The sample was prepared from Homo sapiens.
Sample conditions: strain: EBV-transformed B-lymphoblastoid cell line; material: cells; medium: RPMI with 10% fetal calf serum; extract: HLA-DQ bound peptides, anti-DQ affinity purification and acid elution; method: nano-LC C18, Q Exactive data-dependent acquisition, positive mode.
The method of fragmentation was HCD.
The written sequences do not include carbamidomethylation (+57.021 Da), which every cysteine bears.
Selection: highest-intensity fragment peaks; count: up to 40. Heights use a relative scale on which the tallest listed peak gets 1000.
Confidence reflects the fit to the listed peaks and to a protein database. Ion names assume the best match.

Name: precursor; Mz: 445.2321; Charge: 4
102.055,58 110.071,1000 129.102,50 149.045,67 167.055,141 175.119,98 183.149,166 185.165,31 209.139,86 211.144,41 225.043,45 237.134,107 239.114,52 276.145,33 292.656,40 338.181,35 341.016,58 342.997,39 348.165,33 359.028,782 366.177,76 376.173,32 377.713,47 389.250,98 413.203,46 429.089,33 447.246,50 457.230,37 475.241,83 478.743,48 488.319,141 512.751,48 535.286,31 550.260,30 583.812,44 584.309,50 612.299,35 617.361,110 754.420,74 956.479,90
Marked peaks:
175.12  y1 +R
389.25  y3 +TL
488.32  y4 +V
617.36  y5 +E
754.42  y6 +H
377.71  y6^2+
956.48  y8 +SD
478.74  y8^2+
535.29  y9^2+ +I
583.81  y10^2+ +P
237.13  b2 +HV
338.18  b3 +T
475.24  b4 +H
612.30  b5 +H
512.75  b9^2+
457.23  b4-H2O
209.14  a2
447.25  a4
584.31  a5
183.15  internal PI-CO
211.14  internal PI
239.11  internal TH
348.17  internal HEV-H2O
366.18  internal HEV
376.17  internal THH
413.20  internal PISD
550.26  internal PISDH
102.06  E immonium
110.07  H immonium
Shortlist:
1) HVTHHPISDHEVTLR - very high
Modifications: none | Chemical formula: C77H120N26O23 | Explained intensity: 68% | Backbone bonds with an ion: 11 of 14 | Order not fixed by the main ion series: H1-V2, S8-D9, T13-L14